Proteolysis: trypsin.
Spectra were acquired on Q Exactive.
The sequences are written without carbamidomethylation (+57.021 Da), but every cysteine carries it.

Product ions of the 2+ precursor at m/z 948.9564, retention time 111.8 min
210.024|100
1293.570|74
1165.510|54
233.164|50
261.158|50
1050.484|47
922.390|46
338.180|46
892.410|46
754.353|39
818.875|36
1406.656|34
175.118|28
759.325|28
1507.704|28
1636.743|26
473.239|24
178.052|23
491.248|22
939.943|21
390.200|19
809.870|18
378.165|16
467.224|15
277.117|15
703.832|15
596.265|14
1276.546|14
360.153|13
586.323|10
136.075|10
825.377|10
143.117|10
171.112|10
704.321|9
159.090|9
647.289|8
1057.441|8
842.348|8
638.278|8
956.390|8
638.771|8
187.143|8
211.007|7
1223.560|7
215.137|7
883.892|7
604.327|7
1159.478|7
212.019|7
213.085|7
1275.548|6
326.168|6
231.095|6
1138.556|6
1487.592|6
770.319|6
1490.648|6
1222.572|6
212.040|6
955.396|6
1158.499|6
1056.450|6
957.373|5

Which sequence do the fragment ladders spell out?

In neutral form, the 2+ precursor at m/z 948.9564 has a mass of 1895.898 Da.

y ladder, starting at 19.018 for water plus a proton, read from the C-terminus:
y1 175.118: +156.100 = R
y2 338.180: +163.062 = Y
y3 467.224: +129.044 = E
y4 596.265: +129.041 = E
y5 759.325: +163.060 = Y
y6 922.390: +163.065 = Y
y7 1050.484: +128.094 = K
y8 1165.510: +115.026 = D
y9 1293.570: +128.060 = Q
y10 1406.656: +113.086 = L/I
y11 1507.704: +101.048 = T
y12 1636.743: +129.039 = E
End of the y ladder to MH+: 260.16 = perhaps F + L/I (order unknown)

The b ions, taken from the N-terminus, build up from a proton (1.007):
b2 261.158: +260.151 = perhaps F + L/I (order unknown)
b3 390.200: +129.042 = E
b4 491.248: +101.048 = T
b5 604.327: +113.079 = L/I

Partial sequence: <gap 260.151>ETLQDKYYEEYR. L stands for leucine or isoleucine, which have the same mass.

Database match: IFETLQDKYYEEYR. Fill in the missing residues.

260.151 = IF (calculated 260.152)
Its calculated mass is 1895.894 Da, and the precursor gives 1895.898.

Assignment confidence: high, 99%
Peak assignments: 175.118 [y1] | 338.180 [y2] | 467.224 [y3] | 596.265 [y4] | 759.325 [y5] | 922.390 [y6] | 1050.484 [y7] | 1165.510 [y8] | 1293.570 [y9] | 647.289 [y9(2+)] | 1406.656 [y10] | 703.832 [y10(2+)] | 1507.704 [y11] | 754.353 [y11(2+)] | 1636.743 [y12] | 818.875 [y12(2+)] | 892.410 [y13(2+)] | 261.158 [b2] | 390.200 [b3] | 491.248 [b4] | 604.327 [b5] | 1275.548 [y9-18] | 1276.546 [y9-17] | 638.278 [y9-18(2+)] | 638.771 [y9-17(2+)] | 809.870 [y12-18(2+)] | 883.892 [y13-17(2+)] | 473.239 [b4-18] | 586.323 [b5-18] | 233.164 [a2] | 939.943 [precursor-18(2+)] | 187.143 [int. TL-28] | 213.085 [int. ET-18] | 215.137 [int. TL] | 231.095 [int. ET] | 277.117 [int. FE] | 360.153 [int. FET-18] | 378.165 [int. FET] | 136.075 [immonium Y]